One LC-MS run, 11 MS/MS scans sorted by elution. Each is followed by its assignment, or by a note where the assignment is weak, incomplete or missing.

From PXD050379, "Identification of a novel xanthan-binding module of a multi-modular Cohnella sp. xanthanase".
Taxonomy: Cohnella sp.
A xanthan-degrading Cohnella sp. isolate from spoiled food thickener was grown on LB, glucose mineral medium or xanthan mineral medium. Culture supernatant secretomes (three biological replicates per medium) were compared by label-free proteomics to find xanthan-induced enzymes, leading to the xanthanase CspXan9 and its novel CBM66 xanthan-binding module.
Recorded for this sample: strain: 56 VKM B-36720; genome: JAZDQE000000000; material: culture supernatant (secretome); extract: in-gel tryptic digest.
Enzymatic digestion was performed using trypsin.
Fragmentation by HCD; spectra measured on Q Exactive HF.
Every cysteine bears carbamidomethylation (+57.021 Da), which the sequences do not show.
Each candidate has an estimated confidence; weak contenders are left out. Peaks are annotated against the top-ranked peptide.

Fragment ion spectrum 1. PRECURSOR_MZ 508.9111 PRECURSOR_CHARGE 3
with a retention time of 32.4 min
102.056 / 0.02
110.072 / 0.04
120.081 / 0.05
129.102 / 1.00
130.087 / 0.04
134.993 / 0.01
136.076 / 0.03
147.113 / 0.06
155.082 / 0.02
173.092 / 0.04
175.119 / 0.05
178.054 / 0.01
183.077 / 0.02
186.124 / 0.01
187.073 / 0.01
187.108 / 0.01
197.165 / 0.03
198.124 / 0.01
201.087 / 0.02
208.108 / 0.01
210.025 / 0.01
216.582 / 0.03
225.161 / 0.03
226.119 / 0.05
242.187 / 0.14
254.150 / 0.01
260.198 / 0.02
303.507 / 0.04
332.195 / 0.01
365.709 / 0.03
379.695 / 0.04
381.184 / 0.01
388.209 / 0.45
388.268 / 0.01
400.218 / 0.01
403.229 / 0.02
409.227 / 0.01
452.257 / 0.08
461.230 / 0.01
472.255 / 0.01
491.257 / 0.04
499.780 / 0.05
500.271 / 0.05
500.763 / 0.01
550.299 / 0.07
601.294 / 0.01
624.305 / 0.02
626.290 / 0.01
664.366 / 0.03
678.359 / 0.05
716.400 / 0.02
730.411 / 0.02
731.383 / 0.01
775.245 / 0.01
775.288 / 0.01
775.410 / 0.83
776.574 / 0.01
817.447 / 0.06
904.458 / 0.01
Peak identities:
* 147.113 = y1 +K
* 332.195 = y4 +GGA
* 461.230 = y5 +E
* 624.305 = y6 +Y
* 381.184 = y7^2 +H
* 626.290 = y11^2
* 129.102 = y1-18
* 130.087 = y1-17
* 102.056 = imm E
* 110.072 = imm H
* 120.081 = imm F
* 136.076 = imm Y
Matches:
  SGKEDVFHYEGGAK via the M+1 peak (0.90)
Order taken from the database: S1-K3, E4-F7, G11-A13

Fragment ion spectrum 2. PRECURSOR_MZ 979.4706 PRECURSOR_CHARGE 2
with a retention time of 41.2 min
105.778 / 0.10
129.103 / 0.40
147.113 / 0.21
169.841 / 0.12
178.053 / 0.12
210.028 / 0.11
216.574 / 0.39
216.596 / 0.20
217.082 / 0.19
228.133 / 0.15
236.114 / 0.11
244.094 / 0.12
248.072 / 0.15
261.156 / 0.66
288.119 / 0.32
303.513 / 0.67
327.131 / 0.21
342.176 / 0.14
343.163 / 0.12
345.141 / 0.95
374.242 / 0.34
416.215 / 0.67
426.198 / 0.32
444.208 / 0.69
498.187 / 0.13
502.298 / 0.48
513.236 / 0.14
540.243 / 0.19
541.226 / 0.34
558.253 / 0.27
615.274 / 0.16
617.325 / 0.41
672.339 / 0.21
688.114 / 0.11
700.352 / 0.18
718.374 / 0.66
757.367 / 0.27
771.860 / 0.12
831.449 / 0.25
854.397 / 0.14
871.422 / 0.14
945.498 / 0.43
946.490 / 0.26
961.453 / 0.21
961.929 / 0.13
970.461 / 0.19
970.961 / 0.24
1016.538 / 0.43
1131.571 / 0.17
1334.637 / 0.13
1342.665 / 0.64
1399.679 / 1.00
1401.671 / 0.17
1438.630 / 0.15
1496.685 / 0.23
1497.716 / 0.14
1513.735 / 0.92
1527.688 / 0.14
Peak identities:
* 147.113 = y1 +K
* 261.156 = y2 +N
* 374.242 = y3 +L
* 502.298 = y4 +Q
* 617.325 = y5 +D
* 718.374 = y6 +T
* 831.449 = y7 +L
* 945.498 = y8 +N
* 1016.538 = y9 +A
* 1131.571 = y10 +D
* 1342.665 = y12 +PN
* 1399.679 = y13 +G
* 700.352 = y13^2
* 1513.735 = y14 +N
* 757.367 = y14^2
* 217.082 = b2 +TD
* 288.119 = b3 +A
* 345.141 = b4 +G
* 444.208 = b5 +V
* 558.253 = b6 +N
* 615.274 = b7 +G
* 129.103 = y1-18
* 1496.685 = y14-17
* 327.131 = b4-18
* 426.198 = b5-18
* 540.243 = b6-18
* 541.226 = b6-17
* 1438.630 = b15-17
* 416.215 = a5
* 970.461 = p-17^2
* 228.133 = int NL
* 244.094 = int DQ
* 342.176 = int AGVN
* 343.163 = int DAGV
* 970.961 = p-17^2 13C
Matches:
  TDAGVNGPNDANLTDQLNK via the M+1 peak (0.99)
Order taken from the database: T1-D2, P8-N9

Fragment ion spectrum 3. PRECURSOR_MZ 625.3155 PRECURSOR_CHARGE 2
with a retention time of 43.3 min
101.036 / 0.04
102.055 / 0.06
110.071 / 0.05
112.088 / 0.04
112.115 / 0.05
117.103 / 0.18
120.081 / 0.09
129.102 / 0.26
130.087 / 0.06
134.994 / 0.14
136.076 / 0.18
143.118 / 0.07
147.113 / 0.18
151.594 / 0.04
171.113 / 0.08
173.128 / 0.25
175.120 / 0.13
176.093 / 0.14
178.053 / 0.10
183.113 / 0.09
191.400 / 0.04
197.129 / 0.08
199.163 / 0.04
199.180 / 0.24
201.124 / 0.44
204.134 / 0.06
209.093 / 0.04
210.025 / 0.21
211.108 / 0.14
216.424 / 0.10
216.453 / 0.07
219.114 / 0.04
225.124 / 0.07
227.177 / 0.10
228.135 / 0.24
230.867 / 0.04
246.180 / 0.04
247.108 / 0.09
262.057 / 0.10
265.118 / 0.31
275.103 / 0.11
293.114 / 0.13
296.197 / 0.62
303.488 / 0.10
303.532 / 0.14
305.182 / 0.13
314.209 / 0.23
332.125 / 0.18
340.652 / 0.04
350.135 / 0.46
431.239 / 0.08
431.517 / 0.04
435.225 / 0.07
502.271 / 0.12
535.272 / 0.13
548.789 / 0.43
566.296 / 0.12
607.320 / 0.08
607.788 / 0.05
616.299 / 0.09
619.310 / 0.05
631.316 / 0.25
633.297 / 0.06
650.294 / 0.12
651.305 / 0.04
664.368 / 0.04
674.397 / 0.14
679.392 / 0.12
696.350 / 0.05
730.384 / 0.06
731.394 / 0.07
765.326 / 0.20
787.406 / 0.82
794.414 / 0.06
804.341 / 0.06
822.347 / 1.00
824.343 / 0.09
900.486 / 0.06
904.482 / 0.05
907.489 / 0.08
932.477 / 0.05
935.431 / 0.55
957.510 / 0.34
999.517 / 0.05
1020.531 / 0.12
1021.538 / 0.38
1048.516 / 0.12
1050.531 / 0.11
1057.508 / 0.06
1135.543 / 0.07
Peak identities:
* 147.113 = y1 +K
* 204.134 = y2 +G
* 305.182 = y3 +T
* 535.272 = y5 +TE
* 650.294 = y6 +D
* 765.326 = y7 +D
* 822.347 = y8 +G
* 935.431 = y9 +I
* 1048.516 = y10 +I
* 1135.543 = y11 +S
* 201.124 = b2 +LS
* 314.209 = b3 +I
* 129.102 = y1-18
* 130.087 = y1-17
* 804.341 = y8-18
* 183.113 = b2-18
* 296.197 = b3-18
* 696.350 = b7-18
* 173.128 = a2
* 102.055 = imm E
Matches:
  LSIIGDDTETGK via the M+1 peak (0.90)
Order taken from the database: T8-E9

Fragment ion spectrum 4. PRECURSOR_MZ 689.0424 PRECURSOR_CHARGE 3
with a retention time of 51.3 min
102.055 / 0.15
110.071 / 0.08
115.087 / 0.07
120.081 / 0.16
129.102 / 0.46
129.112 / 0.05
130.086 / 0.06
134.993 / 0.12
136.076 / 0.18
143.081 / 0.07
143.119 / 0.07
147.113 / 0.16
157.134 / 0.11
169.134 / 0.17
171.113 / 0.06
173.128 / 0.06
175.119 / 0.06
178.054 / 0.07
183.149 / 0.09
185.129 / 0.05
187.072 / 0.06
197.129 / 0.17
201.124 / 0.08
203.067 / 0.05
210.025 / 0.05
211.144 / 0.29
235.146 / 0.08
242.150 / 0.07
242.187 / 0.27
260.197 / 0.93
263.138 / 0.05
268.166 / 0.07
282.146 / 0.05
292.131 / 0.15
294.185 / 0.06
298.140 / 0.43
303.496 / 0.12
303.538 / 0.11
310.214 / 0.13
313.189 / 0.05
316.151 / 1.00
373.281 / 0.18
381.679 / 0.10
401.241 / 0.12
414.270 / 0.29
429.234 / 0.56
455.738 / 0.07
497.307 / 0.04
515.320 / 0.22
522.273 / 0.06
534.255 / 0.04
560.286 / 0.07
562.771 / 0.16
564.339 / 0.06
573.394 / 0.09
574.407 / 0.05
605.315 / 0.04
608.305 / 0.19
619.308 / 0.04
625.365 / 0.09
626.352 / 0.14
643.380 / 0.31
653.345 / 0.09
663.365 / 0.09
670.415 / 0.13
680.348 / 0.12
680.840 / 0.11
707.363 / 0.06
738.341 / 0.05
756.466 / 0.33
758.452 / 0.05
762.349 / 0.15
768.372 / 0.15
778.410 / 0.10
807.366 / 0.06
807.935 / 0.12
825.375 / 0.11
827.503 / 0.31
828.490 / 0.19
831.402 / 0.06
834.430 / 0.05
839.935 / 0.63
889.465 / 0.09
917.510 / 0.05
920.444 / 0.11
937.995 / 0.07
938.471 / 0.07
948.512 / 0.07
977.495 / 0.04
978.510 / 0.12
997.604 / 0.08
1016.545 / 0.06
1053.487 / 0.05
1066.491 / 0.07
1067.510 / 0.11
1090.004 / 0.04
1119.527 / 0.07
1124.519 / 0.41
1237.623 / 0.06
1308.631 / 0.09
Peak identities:
* 147.113 = y1 +K
* 260.197 = y2 +I
* 414.270 = y4 +PG
* 515.320 = y5 +T
* 643.380 = y6 +Q
* 756.466 = y7 +I
* 827.503 = y8 +A
* 997.604 = y10 +GL
* 143.081 = b2 +AA
* 522.273 = b5 +ELH
* 738.341 = b7 +TD
* 825.375 = b8 +S
* 938.471 = b9 +L
* 1067.510 = b10 +E
* 534.255 = b10^2
* 1124.519 = b11 +G
* 562.771 = b11^2
* 1237.623 = b12 +L
* 619.308 = b12^2
* 1308.631 = b13 +A
* 129.102 = y1-18
* 130.086 = y1-17
* 242.187 = y2-18
* 497.307 = y5-18
* 625.365 = y6-18
* 626.352 = y6-17
* 313.189 = y6-18^2
* 605.315 = b6-18
* 807.366 = b8-18
* 920.444 = b9-18
* 115.087 = a2
* 242.150 = int GLA
* 268.166 = int PGI
* 298.140 = int DSL-18
* 316.151 = int DSL
* 102.055 = imm E
* 110.071 = imm H
Matches:
  AAELHTDSLEGLAIQTPGIK via the M+1 peak (0.99)
Order taken from the database: E3-H5, T6-D7, P17-G18

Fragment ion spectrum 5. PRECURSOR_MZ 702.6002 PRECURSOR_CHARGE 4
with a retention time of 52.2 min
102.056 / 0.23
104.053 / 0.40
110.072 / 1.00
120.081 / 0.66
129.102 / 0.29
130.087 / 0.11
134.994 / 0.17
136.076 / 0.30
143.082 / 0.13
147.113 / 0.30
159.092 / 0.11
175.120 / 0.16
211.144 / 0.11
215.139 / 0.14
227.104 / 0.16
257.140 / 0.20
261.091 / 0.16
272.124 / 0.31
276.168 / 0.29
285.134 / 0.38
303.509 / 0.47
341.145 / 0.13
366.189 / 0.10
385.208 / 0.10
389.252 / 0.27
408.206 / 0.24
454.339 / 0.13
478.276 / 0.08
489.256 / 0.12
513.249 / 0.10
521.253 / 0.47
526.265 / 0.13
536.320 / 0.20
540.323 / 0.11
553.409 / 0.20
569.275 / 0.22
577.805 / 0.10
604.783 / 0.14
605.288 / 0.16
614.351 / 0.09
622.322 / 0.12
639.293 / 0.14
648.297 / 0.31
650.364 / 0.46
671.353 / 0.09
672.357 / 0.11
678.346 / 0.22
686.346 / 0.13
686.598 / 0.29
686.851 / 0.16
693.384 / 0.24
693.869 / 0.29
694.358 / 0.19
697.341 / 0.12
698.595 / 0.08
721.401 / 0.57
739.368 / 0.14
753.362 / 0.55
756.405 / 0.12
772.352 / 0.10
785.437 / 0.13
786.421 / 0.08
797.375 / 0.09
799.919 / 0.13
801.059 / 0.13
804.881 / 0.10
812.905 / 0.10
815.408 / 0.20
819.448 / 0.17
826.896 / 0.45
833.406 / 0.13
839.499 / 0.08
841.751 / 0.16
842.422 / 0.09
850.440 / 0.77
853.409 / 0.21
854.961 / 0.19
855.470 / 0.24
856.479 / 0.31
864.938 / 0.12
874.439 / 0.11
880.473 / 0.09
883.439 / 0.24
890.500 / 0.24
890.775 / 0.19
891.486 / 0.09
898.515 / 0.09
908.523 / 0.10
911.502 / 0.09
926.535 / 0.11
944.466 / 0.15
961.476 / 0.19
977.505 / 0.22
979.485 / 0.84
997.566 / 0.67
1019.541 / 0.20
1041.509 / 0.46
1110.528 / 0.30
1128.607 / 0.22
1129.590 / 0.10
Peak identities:
* 147.113 = y1 +K
* 678.346 = y6
* 815.408 = y7 +H
* 408.206 = y7^2
* 944.466 = y8 +E
* 1041.509 = y9 +P
* 521.253 = y9^2
* 577.805 = y10^2 +L
* 756.405 = y13^2 +PIF
* 799.919 = y14^2 +S
* 622.322 = y16^3 +HE
* 961.476 = y17^2 +G
* 285.134 = b2 +HF
* 513.249 = b4 +VE
* 772.352 = b6 +CV
* 604.783 = b10^2
* 648.297 = b11^2 +S
* 753.362 = b13^2 +PI
* 826.896 = b14^2 +F
* 883.439 = b15^2 +L
* 129.102 = y1-18
* 130.087 = y1-17
* 614.351 = y6-64
* 977.505 = y9-64
* 489.256 = y9-64^2
* 569.275 = y10-17^2
* 366.189 = b3-18
* 639.293 = b11-18^2
* 874.439 = b15-18^2
* 257.140 = a2
* 686.346 = p-64^4
* 272.124 = int GVD
* 102.056 = imm E
* 104.053 = imm M
* 110.072 = imm H
* 120.081 = imm F
* 605.288 = b10^2 13C
* 686.598 = p-64^4 13C
* 686.851 = p-64^4 13C2
Matches:
  HFVECVLGHESPIFLPEHGVDM(+15.99)IK via the M+1 peak (0.99)
Order taken from the database: H1-F2, V3-E4, C5-V6, H9-E10, P12-I13, G19-I23

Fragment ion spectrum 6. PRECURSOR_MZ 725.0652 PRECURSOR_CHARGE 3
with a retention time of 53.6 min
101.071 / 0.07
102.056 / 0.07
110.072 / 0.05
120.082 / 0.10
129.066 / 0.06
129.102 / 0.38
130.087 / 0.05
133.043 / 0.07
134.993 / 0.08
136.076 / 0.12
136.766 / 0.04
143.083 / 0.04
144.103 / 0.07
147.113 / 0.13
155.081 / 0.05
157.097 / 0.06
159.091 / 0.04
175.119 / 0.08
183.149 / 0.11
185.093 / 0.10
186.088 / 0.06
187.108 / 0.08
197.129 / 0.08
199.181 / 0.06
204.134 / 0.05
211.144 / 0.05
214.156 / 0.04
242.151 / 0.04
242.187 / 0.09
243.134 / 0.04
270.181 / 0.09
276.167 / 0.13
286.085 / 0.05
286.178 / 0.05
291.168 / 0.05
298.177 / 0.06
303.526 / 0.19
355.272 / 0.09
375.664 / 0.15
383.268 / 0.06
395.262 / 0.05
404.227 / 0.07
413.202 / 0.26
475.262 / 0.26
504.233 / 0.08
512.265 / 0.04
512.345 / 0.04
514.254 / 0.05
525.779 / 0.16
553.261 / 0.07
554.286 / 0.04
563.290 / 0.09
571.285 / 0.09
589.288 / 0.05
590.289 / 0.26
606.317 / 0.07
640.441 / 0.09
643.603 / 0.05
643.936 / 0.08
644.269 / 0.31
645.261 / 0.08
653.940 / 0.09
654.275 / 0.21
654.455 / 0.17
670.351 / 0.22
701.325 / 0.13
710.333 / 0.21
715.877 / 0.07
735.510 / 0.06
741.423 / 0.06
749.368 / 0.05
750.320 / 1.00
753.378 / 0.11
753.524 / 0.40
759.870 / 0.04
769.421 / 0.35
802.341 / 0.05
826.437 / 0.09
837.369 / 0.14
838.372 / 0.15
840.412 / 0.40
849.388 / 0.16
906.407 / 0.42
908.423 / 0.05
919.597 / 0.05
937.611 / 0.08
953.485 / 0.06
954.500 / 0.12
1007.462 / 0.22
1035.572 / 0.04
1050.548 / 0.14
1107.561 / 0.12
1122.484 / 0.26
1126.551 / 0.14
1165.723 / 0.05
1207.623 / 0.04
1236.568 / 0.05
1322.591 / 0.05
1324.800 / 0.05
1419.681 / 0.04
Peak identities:
* 175.119 = y1 +R
* 276.167 = y2 +T
* 404.227 = y3 +Q
* 475.262 = y4 +A
* 590.289 = y5 +D
* 750.320 = y6 +C
* 375.664 = y6^2
* 849.388 = y7 +V
* 906.407 = y8 +G
* 1007.462 = y9 +T
* 504.233 = y9^2
* 1122.484 = y10 +D
* 1322.591 = y12 +SI
* 710.333 = y13^2 +P
* 759.870 = y14^2 +V
* 242.187 = b2 +IK
* 355.272 = b3 +L
* 654.455 = b6 +ISV
* 753.524 = b7 +V
* 937.611 = b9 +PS
* 1165.723 = b11 +ID
* 701.325 = y13-18^2
* 735.510 = b7-18
* 919.597 = b9-18
* 286.178 = int SVV
* 298.177 = int PSI
* 413.202 = int PSID
* 514.254 = int PSIDT
* 101.071 = imm Q
* 133.043 = imm C(cam)
Matches:
  IKLISVVPSIDTGVCDAQTR via the M+1 peak (0.99)
Order taken from the database: I1-K2, I4-V6

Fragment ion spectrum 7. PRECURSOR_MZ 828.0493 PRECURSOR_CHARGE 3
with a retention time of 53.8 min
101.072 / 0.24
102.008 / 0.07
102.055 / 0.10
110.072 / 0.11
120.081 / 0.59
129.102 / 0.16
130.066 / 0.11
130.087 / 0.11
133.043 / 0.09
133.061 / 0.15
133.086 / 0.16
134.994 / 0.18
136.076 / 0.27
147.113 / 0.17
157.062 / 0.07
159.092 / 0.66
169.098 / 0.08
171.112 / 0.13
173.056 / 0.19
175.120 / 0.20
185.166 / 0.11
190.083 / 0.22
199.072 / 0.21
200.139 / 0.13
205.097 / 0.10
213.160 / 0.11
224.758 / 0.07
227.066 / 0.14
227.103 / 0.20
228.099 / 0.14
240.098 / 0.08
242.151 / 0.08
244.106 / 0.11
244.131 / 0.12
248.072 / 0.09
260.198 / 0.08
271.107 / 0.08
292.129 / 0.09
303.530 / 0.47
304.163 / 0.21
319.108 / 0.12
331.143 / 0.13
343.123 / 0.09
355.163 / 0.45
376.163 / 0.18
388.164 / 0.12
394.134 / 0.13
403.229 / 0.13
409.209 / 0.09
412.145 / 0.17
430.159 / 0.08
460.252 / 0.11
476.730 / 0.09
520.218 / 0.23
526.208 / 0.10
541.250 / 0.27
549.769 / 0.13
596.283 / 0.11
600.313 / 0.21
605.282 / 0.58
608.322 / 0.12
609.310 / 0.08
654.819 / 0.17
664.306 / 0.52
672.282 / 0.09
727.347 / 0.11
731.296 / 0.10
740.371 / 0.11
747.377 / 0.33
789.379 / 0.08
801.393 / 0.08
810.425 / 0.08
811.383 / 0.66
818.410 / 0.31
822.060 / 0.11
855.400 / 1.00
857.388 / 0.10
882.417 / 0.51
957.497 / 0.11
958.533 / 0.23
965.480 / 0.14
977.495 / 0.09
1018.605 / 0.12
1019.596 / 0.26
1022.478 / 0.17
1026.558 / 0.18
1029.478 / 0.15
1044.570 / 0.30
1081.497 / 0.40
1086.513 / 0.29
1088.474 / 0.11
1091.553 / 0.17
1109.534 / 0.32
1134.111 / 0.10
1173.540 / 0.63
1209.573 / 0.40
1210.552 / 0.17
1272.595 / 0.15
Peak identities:
* 175.120 = y1 +R
* 304.163 = y2 +E
* 403.229 = y3 +V
* 460.252 = y4 +G
* 664.306 = y6 +GM(+15.99)
* 811.383 = y7 +F
* 882.417 = y8 +A
* 1029.478 = y9 +F
* 1086.513 = y10 +G
* 1173.540 = y11 +S
* 1272.595 = y12 +V
* 213.160 = b2 +VL
* 740.371 = b7
* 855.400 = b8 +D
* 476.730 = b9^2 +P
* 1081.497 = b10 +E
* 541.250 = b10^2
* 1209.573 = b11 +Q
* 605.282 = b11^2
* 654.819 = b12^2 +V
* 600.313 = y6-64
* 747.377 = y7-64
* 965.480 = y9-64
* 1109.534 = y11-64
* 596.283 = b11-18^2
* 185.166 = a2
* 822.060 = p-17^3
* 205.097 = int GF
* 227.103 = int PE
* 244.131 = int VSG
* 292.129 = int SGF
* 355.163 = int PEQ
* 101.072 = imm Q
* 102.055 = imm E
* 110.072 = imm H
* 120.081 = imm F
Matches:
  VLEHGGFDPEQVSGFAFGM(+15.99)GVER via the M+1 peak (0.80)
  VLEHGGFDPEQ(+0.98)VSGFAFGM(+15.99)GVER (0.05)
Deamidation and a 13C precursor both add about 1 Da.

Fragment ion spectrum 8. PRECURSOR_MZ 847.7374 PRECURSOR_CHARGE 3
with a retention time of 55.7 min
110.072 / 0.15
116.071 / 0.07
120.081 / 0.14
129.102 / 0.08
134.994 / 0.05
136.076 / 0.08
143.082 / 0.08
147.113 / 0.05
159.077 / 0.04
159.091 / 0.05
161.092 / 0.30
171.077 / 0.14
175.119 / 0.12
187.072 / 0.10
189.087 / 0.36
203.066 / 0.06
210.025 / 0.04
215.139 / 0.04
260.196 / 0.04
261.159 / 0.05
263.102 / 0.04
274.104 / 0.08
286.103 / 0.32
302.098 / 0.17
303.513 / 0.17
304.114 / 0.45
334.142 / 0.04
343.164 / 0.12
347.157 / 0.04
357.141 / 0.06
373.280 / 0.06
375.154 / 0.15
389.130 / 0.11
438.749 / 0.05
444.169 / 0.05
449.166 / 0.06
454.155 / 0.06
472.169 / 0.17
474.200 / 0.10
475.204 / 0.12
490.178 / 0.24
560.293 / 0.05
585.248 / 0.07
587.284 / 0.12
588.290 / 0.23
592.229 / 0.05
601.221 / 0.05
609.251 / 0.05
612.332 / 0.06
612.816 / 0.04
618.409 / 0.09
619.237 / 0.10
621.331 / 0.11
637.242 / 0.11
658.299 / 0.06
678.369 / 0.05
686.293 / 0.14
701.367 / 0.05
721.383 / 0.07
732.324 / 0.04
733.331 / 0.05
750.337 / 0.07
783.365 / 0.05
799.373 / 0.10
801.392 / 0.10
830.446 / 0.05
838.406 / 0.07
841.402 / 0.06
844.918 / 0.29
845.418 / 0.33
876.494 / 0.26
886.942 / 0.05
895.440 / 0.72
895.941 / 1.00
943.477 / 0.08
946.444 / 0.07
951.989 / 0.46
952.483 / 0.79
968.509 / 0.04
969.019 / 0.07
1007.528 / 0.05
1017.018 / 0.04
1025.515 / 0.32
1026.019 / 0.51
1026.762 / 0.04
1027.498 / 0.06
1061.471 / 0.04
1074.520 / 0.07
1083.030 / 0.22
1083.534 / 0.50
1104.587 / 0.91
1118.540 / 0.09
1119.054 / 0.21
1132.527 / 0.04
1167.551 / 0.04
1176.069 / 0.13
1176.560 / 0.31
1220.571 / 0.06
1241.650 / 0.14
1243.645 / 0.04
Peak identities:
* 175.119 = y1 +R
* 876.494 = y8
* 438.749 = y8^2
* 1007.528 = y9 +M
* 1104.587 = y10 +P
* 1241.650 = y11 +H
* 621.331 = y11^2
* 721.383 = y13^2 +SL
* 801.392 = y14^2 +C
* 844.918 = y15^2 +S
* 895.440 = y16^2 +T
* 951.989 = y17^2 +L
* 1025.515 = y18^2 +F
* 1083.030 = y19^2 +D
* 1118.540 = y20^2 +A
* 1176.069 = y21^2 +D
* 189.087 = b2 +TS
* 304.114 = b3 +D
* 375.154 = b4 +A
* 490.178 = b5 +D
* 637.242 = b6 +F
* 750.337 = b7 +L
* 612.332 = y11-18^2
* 612.816 = y11-17^2
* 886.942 = y16-17^2
* 943.477 = y17-17^2
* 1017.018 = y18-17^2
* 1074.520 = y19-17^2
* 1167.551 = y21-17^2
* 171.077 = b2-18
* 286.103 = b3-18
* 357.141 = b4-18
* 472.169 = b5-18
* 619.237 = b6-18
* 732.324 = b7-18
* 161.092 = a2
* 347.157 = a4
* 609.251 = a6
* 841.402 = p-17^3
* 159.077 = int TG
* 187.072 = int DA
* 203.066 = int SD
* 215.139 = int LT
* 261.159 = int FL
* 263.102 = int DF
* 274.104 = int SDA
* 302.098 = int DAD
* 334.142 = int ADF
* 343.164 = int PTGS
* 389.130 = int SDAD
* 449.166 = int DADF
* 110.072 = imm H
* 120.081 = imm F
* 733.331 = b7-18 13C
* 845.418 = y15^2 13C
* 895.941 = y16^2 13C
* 952.483 = y17^2 13C
* 1026.019 = y18^2 13C
* 1083.534 = y19^2 13C
* 1176.560 = y21^2 13C
Matches:
  TSDADFLTSCSLHPMPTGSVFIR via the M+2 peak (0.99)
Order taken from the database: T1-S2, S11-L12, P16-I22

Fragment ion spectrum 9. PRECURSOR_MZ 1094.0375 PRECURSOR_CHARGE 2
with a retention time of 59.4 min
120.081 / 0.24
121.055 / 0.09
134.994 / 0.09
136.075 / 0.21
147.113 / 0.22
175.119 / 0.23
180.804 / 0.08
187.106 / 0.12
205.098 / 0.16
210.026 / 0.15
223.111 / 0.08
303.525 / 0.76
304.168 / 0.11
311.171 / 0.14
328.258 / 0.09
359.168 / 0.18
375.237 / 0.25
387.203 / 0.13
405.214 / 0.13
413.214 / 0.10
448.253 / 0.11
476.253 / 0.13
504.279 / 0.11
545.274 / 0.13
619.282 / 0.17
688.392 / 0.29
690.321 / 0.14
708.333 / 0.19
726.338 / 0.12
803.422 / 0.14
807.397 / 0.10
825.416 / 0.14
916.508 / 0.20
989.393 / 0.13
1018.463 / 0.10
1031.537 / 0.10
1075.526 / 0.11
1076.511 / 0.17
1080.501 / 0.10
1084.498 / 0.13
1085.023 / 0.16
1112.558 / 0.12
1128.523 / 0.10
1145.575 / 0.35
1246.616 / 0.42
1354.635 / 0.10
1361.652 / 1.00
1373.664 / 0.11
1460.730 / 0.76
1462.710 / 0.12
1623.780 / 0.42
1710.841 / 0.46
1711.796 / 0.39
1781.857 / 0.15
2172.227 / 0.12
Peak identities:
* 175.119 = y1 +R
* 375.237 = y3 +SL
* 504.279 = y4 +E
* 688.392 = y6 +AL
* 803.422 = y7 +D
* 916.508 = y8 +L
* 1031.537 = y9 +D
* 1145.575 = y10 +N
* 1246.616 = y11 +T
* 1361.652 = y12 +D
* 1460.730 = y13 +V
* 1623.780 = y14 +Y
* 1710.841 = y15 +S
* 1781.857 = y16 +A
* 205.098 = b2 +FG
* 304.168 = b3 +V
* 405.214 = b4 +T
* 476.253 = b5 +A
* 726.338 = b7 +SY
* 825.416 = b8 +V
* 387.203 = b4-18
* 545.274 = b6-18
* 708.333 = b7-18
* 807.397 = b8-18
* 448.253 = a5
* 1085.023 = p-17^2
* 120.081 = imm F
* 136.075 = imm Y
Matches:
  FGVTASYVDTNDLDALESLR via the M+1 peak (0.99)
Order taken from the database: F1-G2, A15-L16, S18-L19

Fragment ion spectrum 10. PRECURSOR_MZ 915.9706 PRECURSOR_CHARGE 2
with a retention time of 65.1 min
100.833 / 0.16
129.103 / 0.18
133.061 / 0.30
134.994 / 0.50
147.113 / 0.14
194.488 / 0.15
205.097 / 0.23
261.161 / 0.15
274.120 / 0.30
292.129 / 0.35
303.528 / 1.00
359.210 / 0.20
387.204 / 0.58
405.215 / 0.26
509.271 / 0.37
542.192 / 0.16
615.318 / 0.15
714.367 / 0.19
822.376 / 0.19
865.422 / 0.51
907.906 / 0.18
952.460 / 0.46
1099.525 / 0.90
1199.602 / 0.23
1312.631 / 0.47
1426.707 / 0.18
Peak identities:
* 147.113 = y1 +K
* 261.161 = y2 +N
* 509.271 = y4 +TF
* 865.422 = y7 +PCV
* 952.460 = y8 +S
* 1099.525 = y9 +F
* 1312.631 = y11 +NV
* 205.097 = b2 +GF
* 292.129 = b3 +S
* 405.215 = b4 +L
* 129.103 = y1-18
* 274.120 = b3-18
* 387.204 = b4-18
* 615.318 = b6-17
Matches:
  GFSLINVFSPCVTFNK via the M+1 peak (0.99)
Order taken from the database: G1-F2, N6-V7, P10-V12, T13-F14

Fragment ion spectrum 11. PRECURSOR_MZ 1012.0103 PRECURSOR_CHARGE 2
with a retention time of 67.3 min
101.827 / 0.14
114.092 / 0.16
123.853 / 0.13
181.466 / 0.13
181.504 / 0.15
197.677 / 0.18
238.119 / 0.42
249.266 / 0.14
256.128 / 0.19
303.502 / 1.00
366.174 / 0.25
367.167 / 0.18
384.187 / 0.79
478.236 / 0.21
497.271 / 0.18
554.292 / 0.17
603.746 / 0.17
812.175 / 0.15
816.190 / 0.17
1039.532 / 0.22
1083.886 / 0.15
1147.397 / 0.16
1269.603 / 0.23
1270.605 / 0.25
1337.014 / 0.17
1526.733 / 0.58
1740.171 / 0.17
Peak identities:
* 478.236 = y4
* 1269.603 = y11
* 1526.733 = y14 +GSL
* 256.128 = b2 +(+42.01)-VN
* 384.187 = b3 +Q
* 497.271 = b4 +I
* 554.292 = b5 +G
* 238.119 = b2-18
* 366.174 = b3-18
* 367.167 = b3-17
* 114.092 = a1
* 1270.605 = y11 13C
Matches:
  (+42.01)-VNQIGSLTETFEAIEMAK (0.35)
  another sequence or form (0.65)